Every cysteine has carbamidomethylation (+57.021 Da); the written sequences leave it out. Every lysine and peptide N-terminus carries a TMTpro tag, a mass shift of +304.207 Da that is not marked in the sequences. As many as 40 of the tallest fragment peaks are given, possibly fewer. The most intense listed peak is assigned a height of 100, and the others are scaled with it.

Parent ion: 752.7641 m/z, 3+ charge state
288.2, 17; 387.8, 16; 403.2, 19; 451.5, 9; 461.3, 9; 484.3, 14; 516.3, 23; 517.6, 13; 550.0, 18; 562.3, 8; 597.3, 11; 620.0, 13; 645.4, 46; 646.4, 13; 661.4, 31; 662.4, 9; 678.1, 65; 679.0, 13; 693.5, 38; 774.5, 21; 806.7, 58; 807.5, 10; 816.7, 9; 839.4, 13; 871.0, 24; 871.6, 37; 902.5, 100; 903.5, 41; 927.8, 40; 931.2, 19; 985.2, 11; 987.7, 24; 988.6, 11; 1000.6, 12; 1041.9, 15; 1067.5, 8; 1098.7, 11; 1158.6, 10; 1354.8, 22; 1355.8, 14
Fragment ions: y2 +IR (288.2) | y3 +D (403.2) | y4 +L (516.3) | y5 +E (645.4) | y7 +LL (871.6) | y8 +E (1000.6) | y10 +SA (1158.6) | y12 +PV (1354.8) | y12 2+ (678.1) | b2 +EQ (562.3) | b3 +V (661.4) | b4 +L (774.5) | b4 2+ (387.8) | b5 +Q (902.5) | b7 +PV (1098.7) | b7 2+ (550.0) | b10 2+ +SAE (693.5) | b12 2+ +LL (806.7) | b13 2+ +E (871.0) | b14 2+ +L (927.8) | b15 2+ +D (985.2) | b16 2+ +I (1041.9) | b9-H2O 2+ (620.0) | y5 13C (646.4) | b3 13C (662.4) | b5 13C (903.5) | y12 13C (1355.8)
Potential peptides:
1) EQVLQPVSAELLELDIR (prob. 99%)
Precursor mass error: +0.3 ppm; Explained intensity: 82%; Bond coverage: 12 of 16; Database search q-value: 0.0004; Measured neutral mass: 2255.270 Da; Order not fixed by the main ion series: E1-Q2, P6-V7, S8-A9

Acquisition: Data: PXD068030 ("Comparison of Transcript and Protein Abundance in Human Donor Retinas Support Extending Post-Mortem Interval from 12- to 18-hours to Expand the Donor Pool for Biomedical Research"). This one is from Homo sapiens. Conditions of this sample: material: retina (macular punch inferior to fovea); mixed in multiplex: post-mortem interval 12 h and 18 h, 7 donors; fraction: high pH fraction 22% acetonitrile. The peptides come from proteins digested with trypsin. Instrument: Orbitrap Eclipse (fragmentation by CID). Expect fragment mass errors of up to 0.5 m/z.